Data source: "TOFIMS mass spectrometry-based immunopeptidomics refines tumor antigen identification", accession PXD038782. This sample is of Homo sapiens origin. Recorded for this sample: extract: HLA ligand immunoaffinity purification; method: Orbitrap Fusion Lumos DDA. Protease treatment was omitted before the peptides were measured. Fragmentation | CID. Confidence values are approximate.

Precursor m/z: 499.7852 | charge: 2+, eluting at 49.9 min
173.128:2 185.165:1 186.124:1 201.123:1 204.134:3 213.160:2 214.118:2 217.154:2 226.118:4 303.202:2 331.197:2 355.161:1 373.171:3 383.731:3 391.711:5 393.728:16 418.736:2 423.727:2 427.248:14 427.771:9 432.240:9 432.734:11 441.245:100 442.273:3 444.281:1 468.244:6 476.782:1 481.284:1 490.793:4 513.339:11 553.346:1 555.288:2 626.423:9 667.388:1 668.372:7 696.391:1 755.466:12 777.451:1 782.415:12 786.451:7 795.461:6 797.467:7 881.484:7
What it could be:
* DPRVSINVV (0.99)
Monoisotopic mass: 997.5556 Da | Precursor mass error: +0.2 ppm | Share of listed intensity explained: 59% | Bonds covered: 5 of 8 | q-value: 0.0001 | From protein: HMG domain-containing protein 3 (HMGXB3, Q12766) | Protein's organism: Homo sapiens | Residues the ladder does not order: P2-S5
Matched peaks:
173.128 2 int(SI-CO)
185.165 1 unknown
186.124 1 int(NV-CO)
201.123 1 int(SI)
204.134 3 unknown
213.160 2 unknown
214.118 2 int(NV)
217.154 2 y2+
226.118 4 b4-NH3++
303.202 2 unknown
331.197 2 y3+
355.161 1 unknown
373.171 3 unknown
383.731 3 unknown
391.711 5 b7++
393.728 16 unknown
418.736 2 unknown
423.727 2 unknown
427.248 14 unknown
427.771 9 unknown
432.240 9 b8-H2O++
432.734 11 b8-NH3++
441.245 100 b8++
442.273 3 y8++
444.281 1 y4+
468.244 6 unknown
476.782 1 unknown
481.284 1 unknown
490.793 4 unknown
513.339 11 unknown
553.346 1 int(PRVSI)
555.288 2 b5+
626.423 9 unknown
667.388 1 int(PRVSIN)
668.372 7 b6+
696.391 1 unknown
755.466 12 unknown
777.451 1 unknown
782.415 12 b7+
786.451 7 unknown
795.461 6 unknown
797.467 7 unknown
881.484 7 b8+
Probable second peptide in the scan: GSVELPIVGK, charge 2, m/z 499.80; its peaks: y2+ (204.134), y3+ (303.202), b4+ (373.171), y5+ (513.339), y6+ (626.423), b7+ (696.391), y7+ (755.466), b8+ (795.461)